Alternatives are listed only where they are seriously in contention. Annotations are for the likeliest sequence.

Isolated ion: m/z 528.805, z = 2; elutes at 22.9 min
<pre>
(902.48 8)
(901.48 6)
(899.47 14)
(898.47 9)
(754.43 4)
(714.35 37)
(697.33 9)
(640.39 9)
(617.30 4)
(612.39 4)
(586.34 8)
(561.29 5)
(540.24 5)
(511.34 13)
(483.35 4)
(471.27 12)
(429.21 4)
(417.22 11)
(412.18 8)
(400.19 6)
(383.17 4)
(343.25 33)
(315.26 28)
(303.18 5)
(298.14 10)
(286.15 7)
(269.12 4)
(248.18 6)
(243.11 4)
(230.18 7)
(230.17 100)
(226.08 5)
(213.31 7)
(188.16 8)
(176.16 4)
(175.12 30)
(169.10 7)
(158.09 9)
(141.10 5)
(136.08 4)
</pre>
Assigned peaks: 175.12: y1+ +R; 303.18: y2+ +Q; 417.22: y3+ +N; 617.30: y5+ +AE; 714.35: y6+ +P; 343.25: b1+ +(+229.16)-L; 511.34: b3+ +PA; 640.39: b4+ +E; 754.43: b5+ +N; 158.09: y1-NH3+; 286.15: y2-NH3+; 400.19: y3-NH3+; 697.33: y6-NH3+; 315.26: a1+; 483.35: a3+; 612.39: a4+; 141.10: internal-PA-CO; 169.10: internal-PA; 243.11: internal-NQ; 298.14: internal-PAE; 412.18: internal-PAEN; 540.24: internal-PAENQ; 230.17: tag ion
Shortlist:
1) (+229.16)-LPAENQR (firm, 99%)
PTMs: a TMT 6/10/11-plex tag on the N-terminus
Bond coverage: 6 of 6
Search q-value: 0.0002
Order not shown by the fragments: none

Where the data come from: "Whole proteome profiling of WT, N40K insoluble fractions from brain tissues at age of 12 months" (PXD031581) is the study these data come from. The sample analysed here came from Mus musculus. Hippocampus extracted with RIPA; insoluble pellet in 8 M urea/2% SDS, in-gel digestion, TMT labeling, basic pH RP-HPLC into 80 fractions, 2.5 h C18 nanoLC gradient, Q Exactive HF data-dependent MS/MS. Sample conditions: run type: fraction series; material: hippocampus; time: 12 months of age; extract: RIPA-insoluble fraction (8 M urea, 2% SDS); tmt mix: wild type and N40K transgenic; fraction: 36. Digested with trypsin. The instrument was Q Exactive HF, and the fragmentation method was HCD.